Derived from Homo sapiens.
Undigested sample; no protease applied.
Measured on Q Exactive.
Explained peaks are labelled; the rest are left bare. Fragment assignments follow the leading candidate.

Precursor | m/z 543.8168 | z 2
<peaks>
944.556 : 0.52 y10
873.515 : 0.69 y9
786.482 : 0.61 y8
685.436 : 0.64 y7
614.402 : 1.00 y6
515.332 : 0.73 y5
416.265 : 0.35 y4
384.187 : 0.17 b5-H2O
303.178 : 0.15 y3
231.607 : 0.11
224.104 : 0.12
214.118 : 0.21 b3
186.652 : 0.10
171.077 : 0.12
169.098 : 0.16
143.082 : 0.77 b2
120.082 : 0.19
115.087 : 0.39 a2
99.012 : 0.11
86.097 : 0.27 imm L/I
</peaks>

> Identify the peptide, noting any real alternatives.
{"AAASTAVVIAGR": "very strong"}

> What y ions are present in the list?
y3, y4, y5, y6, y7, y8, y9 and y10.